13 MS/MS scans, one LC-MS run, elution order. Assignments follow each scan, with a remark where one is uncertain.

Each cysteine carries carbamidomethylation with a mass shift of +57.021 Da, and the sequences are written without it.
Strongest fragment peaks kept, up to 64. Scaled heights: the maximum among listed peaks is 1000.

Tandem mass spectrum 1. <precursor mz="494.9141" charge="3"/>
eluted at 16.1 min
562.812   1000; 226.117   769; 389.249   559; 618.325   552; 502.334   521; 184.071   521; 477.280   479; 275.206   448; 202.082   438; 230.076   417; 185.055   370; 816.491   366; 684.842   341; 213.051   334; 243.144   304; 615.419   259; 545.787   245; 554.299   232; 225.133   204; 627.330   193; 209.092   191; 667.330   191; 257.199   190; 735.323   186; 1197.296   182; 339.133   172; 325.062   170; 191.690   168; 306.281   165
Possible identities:
1. NDEGNHSNLLNKK - 99%
PTMs: none
Calculated monoisotopic mass: 1481.7223 Da
Order not shown by the fragments: G4-N5, S7-N8
Peak assignments: [(202.082, "a2"), (213.051, "b2-NH3"), (230.076, "b2"), (243.144, "NK internal"), (275.206, "y2"), (389.249, "y3"), (477.280, "y8++"), (502.334, "y4"), (554.299, "y10-NH3++"), (562.812, "y10++"), (615.419, "y5"), (618.325, "y11-H2O++"), (627.330, "y11++"), (684.842, "y12++"), (816.491, "y7")]

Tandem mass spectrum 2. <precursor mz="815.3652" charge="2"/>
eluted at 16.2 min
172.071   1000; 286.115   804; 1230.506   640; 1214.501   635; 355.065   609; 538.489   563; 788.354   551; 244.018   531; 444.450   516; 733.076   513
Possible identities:
1. NGNIQNNSSNYYNK - 60%
2. something else - 40%
Peak assignments: [(172.071, "b2"), (286.115, "b3"), (788.354, "y6"), (1214.501, "y10-NH3")]

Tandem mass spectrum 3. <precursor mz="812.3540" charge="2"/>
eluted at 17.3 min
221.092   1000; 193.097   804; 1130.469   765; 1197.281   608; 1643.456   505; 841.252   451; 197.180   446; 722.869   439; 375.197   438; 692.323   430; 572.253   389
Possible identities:
1. GYATTNSNNYYNNK - 60%
2. something else - 40%
Peak assignments: [(193.097, "a2"), (221.092, "b2"), (375.197, "y3"), (1130.469, "y9")]

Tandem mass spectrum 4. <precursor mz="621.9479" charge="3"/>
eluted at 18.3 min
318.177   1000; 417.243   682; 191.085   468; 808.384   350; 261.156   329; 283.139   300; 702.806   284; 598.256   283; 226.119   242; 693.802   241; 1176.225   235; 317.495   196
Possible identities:
1. MSEIHTNNENNYVGNK - 90%
PTMs: none
Calculated monoisotopic mass: 1862.8217 Da
Order not shown by the fragments: M1-H5, T6-E9, N10-Y12, N15-K16
Peak assignments: [(191.085, "a2"), (261.156, "y2"), (318.177, "y3"), (417.243, "y4"), (598.256, "b5"), (693.802, "y12-NH3++"), (808.384, "y7")]

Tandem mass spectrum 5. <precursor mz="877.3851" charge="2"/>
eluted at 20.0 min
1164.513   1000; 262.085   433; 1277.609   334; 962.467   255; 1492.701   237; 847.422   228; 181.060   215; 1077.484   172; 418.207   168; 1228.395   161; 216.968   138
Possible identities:
1. NM[Oxidation]NTISDDTNTINER - 99%
PTMs: oxidation on M2
Calculated monoisotopic mass: 1752.7585 Da
Order not shown by the fragments: N1-M2, N3-T4, T9-I12, N13-R15
Peak assignments: [(262.085, "b2"), (418.207, "y3"), (847.422, "y7"), (962.467, "y8"), (1077.484, "y9"), (1164.513, "y10"), (1277.609, "y11"), (1492.701, "y13")]

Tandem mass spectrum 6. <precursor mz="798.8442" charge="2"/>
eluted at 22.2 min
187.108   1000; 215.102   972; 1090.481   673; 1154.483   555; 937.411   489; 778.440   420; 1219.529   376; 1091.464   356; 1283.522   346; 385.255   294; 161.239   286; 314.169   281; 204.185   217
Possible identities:
1. DVVEGCSTGM[Oxidation]CPLR - 90%
PTMs: oxidation on M10
Calculated monoisotopic mass: 1595.6742 Da
Order not shown by the fragments: D1-V2, G5-C6, S7-C11, P12-R14
Peak assignments: [(187.108, "a2"), (215.102, "b2"), (314.169, "b3"), (385.255, "y3"), (937.411, "y8"), (1090.481, "y10-CH4SO"), (1154.483, "y10"), (1283.522, "y11")]

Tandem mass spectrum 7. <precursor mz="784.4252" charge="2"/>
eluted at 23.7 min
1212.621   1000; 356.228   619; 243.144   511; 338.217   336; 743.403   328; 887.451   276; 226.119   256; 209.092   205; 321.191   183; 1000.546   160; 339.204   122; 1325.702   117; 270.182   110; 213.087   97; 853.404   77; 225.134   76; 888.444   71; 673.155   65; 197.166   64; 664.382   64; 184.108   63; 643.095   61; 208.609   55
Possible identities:
1. NKLPDIGSPATNNVK - 90%
PTMs: none
Calculated monoisotopic mass: 1566.8366 Da
Order not shown by the fragments: N1-K2, P4-D5, G7-S8, P9-K15
Peak assignments: [(213.087, "PD internal"), (225.134, "b2-H2O"), (226.119, "b2-NH3"), (243.144, "b2"), (338.217, "b3-H2O"), (339.204, "b3-NH3"), (356.228, "b3"), (743.403, "y7"), (887.451, "y9"), (1000.546, "y10"), (1212.621, "y12"), (1325.702, "y13")]

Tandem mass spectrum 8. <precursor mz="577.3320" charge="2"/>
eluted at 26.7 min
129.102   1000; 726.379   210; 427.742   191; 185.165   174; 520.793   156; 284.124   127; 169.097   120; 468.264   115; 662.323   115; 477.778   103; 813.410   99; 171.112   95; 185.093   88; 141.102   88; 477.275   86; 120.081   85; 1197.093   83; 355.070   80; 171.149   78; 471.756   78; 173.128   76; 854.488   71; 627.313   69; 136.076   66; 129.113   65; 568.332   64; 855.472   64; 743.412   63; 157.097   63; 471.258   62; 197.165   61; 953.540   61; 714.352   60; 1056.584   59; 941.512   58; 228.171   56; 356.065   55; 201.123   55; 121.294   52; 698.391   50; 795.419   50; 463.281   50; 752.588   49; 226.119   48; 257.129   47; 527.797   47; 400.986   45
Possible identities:
1. KVIGKCGVHR - 90%
PTMs: only the fixed ones
Calculated monoisotopic mass: 1152.6550 Da
Order not shown by the fragments: K1-V2, G4-C6, V8-R10
Peak assignments: [(129.113, "imm. R"), (228.171, "b2"), (468.264, "y4"), (568.332, "precursor-H2O++"), (743.412, "b7"), (813.410, "y7")]

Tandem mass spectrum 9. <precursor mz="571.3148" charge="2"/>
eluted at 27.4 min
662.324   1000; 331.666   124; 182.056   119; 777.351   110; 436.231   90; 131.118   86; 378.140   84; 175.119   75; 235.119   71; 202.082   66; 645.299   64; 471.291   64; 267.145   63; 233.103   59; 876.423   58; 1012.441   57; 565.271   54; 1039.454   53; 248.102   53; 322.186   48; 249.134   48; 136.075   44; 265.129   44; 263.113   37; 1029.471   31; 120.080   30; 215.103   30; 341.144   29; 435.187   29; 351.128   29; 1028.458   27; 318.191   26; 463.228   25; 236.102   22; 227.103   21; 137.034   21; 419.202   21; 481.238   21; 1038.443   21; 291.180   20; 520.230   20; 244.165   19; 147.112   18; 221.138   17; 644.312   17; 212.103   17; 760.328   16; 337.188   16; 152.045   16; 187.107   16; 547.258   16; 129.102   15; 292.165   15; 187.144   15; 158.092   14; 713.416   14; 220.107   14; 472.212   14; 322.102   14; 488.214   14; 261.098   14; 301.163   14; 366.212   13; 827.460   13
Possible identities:
1. SNLNLEPNIK - 90%
PTMs: none
Calculated monoisotopic mass: 1140.6139 Da
Order not shown by the fragments: S1-N2, L5-E6, P7-I9
Peak assignments: [(129.102, "y1-H2O"), (147.112, "y1"), (202.082, "b2"), (471.291, "y4"), (713.416, "y6"), (827.460, "y7")]

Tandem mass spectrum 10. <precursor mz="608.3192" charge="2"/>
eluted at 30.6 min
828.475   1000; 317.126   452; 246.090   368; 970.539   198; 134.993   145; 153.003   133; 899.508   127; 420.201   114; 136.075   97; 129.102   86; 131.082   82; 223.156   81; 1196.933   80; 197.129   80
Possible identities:
1. MNAAPVIVGGMR - 90%
PTMs: none
Calculated monoisotopic mass: 1214.6264 Da
Order not shown by the fragments: M1-N2, P5-V8, G9-R12
Peak assignments: [(197.129, "PV internal"), (246.090, "b2"), (317.126, "b3"), (420.201, "y4"), (828.475, "y8"), (899.508, "y9"), (970.539, "y10")]

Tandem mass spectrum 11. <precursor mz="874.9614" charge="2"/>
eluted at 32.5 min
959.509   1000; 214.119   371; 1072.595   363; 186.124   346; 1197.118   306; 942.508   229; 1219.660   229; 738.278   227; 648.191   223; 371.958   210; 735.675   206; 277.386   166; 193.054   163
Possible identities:
1. NVTSQFIPVSSNNTLK - 90%
PTMs: none
Calculated monoisotopic mass: 1747.9105 Da
Order not shown by the fragments: N1-V2, T3-Q5, P8-K16
Peak assignments: [(186.124, "a2"), (214.119, "b2"), (942.508, "y9-NH3"), (959.509, "y9"), (1072.595, "y10"), (1219.660, "y11")]

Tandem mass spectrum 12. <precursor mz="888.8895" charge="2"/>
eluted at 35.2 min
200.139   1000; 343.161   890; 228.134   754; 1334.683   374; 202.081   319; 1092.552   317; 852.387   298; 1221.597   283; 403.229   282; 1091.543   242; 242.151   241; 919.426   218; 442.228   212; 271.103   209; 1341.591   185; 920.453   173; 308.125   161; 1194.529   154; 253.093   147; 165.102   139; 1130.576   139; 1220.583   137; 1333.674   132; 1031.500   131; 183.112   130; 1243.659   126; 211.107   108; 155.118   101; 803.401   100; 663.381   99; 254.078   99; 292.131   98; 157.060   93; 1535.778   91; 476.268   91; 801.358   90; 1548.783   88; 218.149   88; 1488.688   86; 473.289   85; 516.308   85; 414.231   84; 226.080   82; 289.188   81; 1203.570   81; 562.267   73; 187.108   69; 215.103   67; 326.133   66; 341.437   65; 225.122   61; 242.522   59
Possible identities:
1. NSSFFDNISCETLDK - 90%
PTMs: only the fixed ones
Calculated monoisotopic mass: 1775.7672 Da
Order not shown by the fragments: N1-S2, D6-I8, S9-E11, T12-K15
Peak assignments: [(202.081, "b2"), (271.103, "b3-H2O"), (476.268, "y4"), (852.387, "y7"), (1194.529, "y10"), (1341.591, "y11"), (1488.688, "y12")]

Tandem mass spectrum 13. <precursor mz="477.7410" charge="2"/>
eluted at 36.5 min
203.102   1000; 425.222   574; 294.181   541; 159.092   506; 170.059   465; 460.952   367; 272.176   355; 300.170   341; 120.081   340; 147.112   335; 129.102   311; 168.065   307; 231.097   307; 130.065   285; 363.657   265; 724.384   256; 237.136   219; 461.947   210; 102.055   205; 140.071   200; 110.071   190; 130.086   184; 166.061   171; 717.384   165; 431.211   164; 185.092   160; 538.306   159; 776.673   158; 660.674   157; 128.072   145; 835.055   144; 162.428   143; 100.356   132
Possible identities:
1. TEWIMFK - 99%
PTMs: none
Calculated monoisotopic mass: 953.4681 Da
Order not shown by the fragments: T1-E2
Peak assignments: [(102.055, "imm. E"), (120.081, "imm. F"), (129.102, "y1-H2O"), (130.086, "y1-NH3"), (147.112, "y1"), (159.092, "imm. W"), (203.102, "a2"), (231.097, "b2"), (272.176, "WI-CO internal"), (294.181, "y2"), (300.170, "WI internal"), (425.222, "y3"), (431.211, "WIM internal"), (538.306, "y4"), (724.384, "y5")]

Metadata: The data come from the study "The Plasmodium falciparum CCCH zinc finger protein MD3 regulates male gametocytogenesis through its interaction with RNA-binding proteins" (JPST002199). Conditions of this sample: organism: Plasmodium falciparum. Protease: trypsin. Spectra were acquired by HCD fragmentation.